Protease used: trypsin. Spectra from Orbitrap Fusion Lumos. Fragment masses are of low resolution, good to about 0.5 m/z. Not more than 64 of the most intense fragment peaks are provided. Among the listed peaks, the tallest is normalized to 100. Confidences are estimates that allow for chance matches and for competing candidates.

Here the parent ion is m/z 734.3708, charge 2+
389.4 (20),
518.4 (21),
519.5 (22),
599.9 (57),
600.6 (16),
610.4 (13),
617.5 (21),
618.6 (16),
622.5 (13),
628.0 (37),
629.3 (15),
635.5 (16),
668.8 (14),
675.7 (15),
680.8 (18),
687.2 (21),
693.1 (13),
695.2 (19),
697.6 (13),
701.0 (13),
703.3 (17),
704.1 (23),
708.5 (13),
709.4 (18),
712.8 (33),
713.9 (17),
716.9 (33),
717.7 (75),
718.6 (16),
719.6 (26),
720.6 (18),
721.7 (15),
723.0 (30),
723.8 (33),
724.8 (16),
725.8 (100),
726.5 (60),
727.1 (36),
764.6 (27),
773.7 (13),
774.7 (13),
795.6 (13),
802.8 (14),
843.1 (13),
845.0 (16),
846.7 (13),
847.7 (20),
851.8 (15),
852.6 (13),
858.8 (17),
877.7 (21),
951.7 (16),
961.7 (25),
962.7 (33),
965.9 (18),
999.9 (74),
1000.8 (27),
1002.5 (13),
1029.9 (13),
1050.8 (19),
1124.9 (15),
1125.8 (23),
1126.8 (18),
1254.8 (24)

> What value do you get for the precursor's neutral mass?
1466.727 Da; that is (m/z − 1.00728) times 2.

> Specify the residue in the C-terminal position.
R, arginine.

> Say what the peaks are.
{"389.4": "y3 +TLR", "518.4": "y4 +E", "617.5": "y5 +V", "846.7": "y7 +TQ", "961.7": "y8 +D", "622.5": "b5", "725.8": "precursor-H2O²⁺"}

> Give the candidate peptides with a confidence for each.
1. ITEYDTQVETLR | 0.98

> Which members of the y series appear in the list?
y3, y4, y5, y7 and y8.

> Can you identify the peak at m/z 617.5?
At m/z 617.5 the ion is y5, which denotes the last 5 residues (VETLR), charge 1+.

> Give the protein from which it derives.
Uncharacterized protein (SELMODRAFT_445079, D8SFE9), residues 435 to 446 (shared; other genes: 1).

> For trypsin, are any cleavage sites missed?
None were missed.